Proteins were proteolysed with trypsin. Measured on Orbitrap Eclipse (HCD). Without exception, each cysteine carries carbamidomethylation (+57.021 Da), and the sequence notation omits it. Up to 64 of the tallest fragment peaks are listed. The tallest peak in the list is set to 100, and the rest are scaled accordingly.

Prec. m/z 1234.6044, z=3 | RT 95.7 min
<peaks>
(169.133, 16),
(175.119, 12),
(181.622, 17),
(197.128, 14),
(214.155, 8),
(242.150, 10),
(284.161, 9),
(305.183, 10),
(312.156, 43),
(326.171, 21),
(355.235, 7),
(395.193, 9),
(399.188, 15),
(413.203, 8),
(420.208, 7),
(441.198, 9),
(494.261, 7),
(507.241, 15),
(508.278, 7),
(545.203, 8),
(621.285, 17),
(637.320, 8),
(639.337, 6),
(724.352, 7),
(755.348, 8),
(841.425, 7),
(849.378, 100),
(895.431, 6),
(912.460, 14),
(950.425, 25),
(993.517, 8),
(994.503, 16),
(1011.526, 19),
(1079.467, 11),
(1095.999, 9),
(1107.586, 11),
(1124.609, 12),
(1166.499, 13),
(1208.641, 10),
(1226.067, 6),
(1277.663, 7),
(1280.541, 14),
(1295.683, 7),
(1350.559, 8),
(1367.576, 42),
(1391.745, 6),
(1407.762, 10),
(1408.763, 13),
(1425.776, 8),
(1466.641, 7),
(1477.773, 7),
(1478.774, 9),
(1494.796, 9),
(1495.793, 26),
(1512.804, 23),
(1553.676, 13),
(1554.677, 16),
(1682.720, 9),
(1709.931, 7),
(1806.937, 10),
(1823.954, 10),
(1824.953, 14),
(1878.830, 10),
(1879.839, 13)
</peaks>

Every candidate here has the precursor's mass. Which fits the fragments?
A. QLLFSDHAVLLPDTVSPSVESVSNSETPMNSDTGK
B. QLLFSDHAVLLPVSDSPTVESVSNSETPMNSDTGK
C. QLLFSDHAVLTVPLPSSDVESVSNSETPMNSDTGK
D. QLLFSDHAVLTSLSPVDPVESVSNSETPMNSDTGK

Answer: D

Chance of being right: 0.99
Peak labels: 169.13 = internal PV-CO, 197.13 = internal PV, 214.16 = a(2), 242.15 = b(2), 284.16 = internal SPV, 305.18 = y(3), 312.16 = internal PVD, 326.17 = internal PVE, 355.24 = b(3), 399.19 = internal SPVD, 413.20 = internal PVES, 420.21 = y(4), 441.20 = internal DPVE, 507.24 = y(5), 508.28 = internal PVDPV, 545.20 = internal PMNSD, 621.29 = y(6), 637.32 = internal PVDPVE, 841.43 = b(7), 849.38 = y(8), 895.43 = b(8)-NH3, 912.46 = b(8), 950.43 = y(9), 993.52 = b(9)-H2O, 994.50 = b(9)-NH3, 1011.53 = b(9), 1079.47 = y(10), 1107.59 = b(10)-NH3, 1124.61 = b(10), 1166.50 = y(11), 1208.64 = b(11)-NH3, 1280.54 = y(12), 1350.56 = y(13)-NH3, 1367.58 = y(13), 1407.76 = b(13)-H2O, 1408.76 = b(13)-H2O iso1, 1425.78 = b(13), 1466.64 = y(14), 1494.80 = b(14)-H2O, 1495.79 = b(14)-NH3, 1512.80 = b(14), 1553.68 = y(15), 1554.68 = y(15) iso1, 1682.72 = y(16), 1806.94 = b(17)-NH3, 1823.95 = b(17), 1824.95 = b(17) iso1, 1878.83 = y(18), 1879.84 = y(18) iso1